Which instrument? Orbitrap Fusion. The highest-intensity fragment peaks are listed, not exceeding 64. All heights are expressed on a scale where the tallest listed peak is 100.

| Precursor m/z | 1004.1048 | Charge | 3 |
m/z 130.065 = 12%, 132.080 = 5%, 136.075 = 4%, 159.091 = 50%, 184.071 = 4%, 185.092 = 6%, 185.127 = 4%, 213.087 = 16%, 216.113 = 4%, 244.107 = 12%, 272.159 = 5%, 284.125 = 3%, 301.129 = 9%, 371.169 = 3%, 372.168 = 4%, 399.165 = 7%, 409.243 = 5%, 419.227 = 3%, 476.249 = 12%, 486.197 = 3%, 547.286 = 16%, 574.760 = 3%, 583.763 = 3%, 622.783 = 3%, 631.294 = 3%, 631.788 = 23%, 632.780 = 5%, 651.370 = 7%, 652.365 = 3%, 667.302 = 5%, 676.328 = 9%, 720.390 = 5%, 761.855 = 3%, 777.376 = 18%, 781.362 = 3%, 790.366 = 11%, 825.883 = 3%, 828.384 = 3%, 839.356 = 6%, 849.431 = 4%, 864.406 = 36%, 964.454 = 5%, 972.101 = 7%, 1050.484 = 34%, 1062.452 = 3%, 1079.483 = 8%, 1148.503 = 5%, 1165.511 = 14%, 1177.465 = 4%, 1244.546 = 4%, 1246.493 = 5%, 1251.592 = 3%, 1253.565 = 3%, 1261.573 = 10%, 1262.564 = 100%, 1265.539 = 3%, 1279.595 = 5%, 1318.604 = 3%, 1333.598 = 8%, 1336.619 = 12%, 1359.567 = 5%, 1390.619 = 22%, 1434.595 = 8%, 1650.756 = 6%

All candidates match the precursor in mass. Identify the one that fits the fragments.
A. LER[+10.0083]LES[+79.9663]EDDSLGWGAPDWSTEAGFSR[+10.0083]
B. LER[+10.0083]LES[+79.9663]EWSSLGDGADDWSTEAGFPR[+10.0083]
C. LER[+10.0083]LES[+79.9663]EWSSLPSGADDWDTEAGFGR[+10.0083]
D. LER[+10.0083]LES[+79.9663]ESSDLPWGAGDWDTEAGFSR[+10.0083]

Selected: A, LER[+10.0083]LES[+79.9663]EDDSLGWGAPDWSTEAGFSR[+10.0083]. Matched b and y ions per candidate: 20 for A, 3 for B, 3 for C and 9 for D.

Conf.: confident
Fragment ions: y1 at 185.13 | y2 at 272.16 | y3 at 419.23 | y4 at 476.25 | y5 at 547.29 | y6 at 676.33 | y7 at 777.38 | y8 at 864.41 | y9 at 1050.48 | y10 at 1165.51 | y11 at 1262.56 | y11^2+ at 631.79 | y12 at 1333.60 | y12^2+ at 667.30 | y13 at 1390.62 | b3 at 409.24 | b5 at 651.37 | b9 at 1177.47 | b12 at 1434.60 | b14^2+ at 839.36 | y11-18 at 1244.55 | y11-18^2+ at 622.78 | b6-98 at 720.39 | b7-98 at 849.43 | b8-98 at 964.45 | b9-98 at 1079.48 | b10-18 at 1246.49 | b10-98^2+ at 583.76 | b11-98 at 1279.60 | b11-18 at 1359.57 | b12-98 at 1336.62 | b13-98^2+ at 761.86 | b14-98^2+ at 790.37 | b15-98 at 1650.76 | b15-98^2+ at 825.88 | PD-28 internal at 185.09 | PD internal at 213.09 | GW-28 internal at 216.11 | GW internal at 244.11 | APD internal at 284.13 | GWG internal at 301.13 | GWGA internal at 372.17 | PDW internal at 399.17 | PDWS internal at 486.20 | W immonium at 159.09 | b5 13C at 652.37